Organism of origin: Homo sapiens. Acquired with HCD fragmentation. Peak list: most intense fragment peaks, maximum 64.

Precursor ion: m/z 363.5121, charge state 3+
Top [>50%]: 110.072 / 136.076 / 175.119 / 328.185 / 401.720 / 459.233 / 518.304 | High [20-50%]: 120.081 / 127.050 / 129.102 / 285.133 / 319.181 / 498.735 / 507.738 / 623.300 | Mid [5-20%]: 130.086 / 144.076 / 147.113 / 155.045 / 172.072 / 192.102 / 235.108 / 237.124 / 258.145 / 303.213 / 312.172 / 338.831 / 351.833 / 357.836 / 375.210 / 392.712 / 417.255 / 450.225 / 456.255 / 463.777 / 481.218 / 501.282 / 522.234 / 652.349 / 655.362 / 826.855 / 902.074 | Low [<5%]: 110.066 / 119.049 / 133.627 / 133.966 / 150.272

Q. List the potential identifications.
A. GNDFHTNKR
Est. probability: 99%

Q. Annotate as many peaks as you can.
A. 518.304 = y4, 175.119 = y1, 328.185 = y5++, 110.072 = imm H, 459.233 = y7++, 401.720 = y6++, 319.181 = y5-H2O++, 507.738 = y8-NH3++, 120.081 = imm F, 285.133 = FH internal, 155.045 = b2-NH3, 417.255 = y3, 172.072 = b2, 655.362 = y5, 392.712 = y6-H2O++, 303.213 = y2, 357.836 = precursor-NH3+++, 501.282 = y4-NH3, 450.225 = y7-H2O++, 144.076 = a2